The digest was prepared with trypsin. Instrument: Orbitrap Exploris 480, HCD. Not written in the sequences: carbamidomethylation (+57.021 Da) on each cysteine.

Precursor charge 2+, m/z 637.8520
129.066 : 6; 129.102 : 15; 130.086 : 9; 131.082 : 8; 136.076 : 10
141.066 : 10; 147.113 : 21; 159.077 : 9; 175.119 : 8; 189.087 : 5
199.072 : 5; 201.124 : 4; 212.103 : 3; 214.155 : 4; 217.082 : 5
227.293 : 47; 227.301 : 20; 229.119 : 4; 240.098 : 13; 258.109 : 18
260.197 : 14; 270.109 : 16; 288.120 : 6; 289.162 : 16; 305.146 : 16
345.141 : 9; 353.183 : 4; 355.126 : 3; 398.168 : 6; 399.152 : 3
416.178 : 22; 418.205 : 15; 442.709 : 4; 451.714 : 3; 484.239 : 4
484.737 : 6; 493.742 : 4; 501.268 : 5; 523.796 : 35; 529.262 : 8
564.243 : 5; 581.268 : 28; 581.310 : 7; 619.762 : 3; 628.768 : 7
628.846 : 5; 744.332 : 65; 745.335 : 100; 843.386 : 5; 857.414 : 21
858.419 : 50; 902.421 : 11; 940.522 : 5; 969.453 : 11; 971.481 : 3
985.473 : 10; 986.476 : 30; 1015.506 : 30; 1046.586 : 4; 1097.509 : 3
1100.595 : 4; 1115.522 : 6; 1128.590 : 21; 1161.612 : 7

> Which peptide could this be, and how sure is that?
#1 IDGTERETILK, probability 0.99

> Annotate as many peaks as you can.
ion	m/z
y1-18	129.102
y1-17	130.086
y1	147.113
a2	201.124
b2	229.119
y2	260.197
b8-18^2	442.709
b8^2	451.714
y9^2	523.796
y10^2	581.310
precursor-18^2	628.846
b8	902.421
b9	1015.506
y9	1046.586
a10	1100.595
b10	1128.590
y10	1161.612
Apparently also in the isolation window: ASEQIYYENR, 2+, precursor 636.80. Ions: b2 159.077, y1 175.119, b3 288.120, y2 289.162, b4 416.178, y3 418.205, b5 529.262, y4 581.268, y5 744.332, y6 857.414, y7 985.473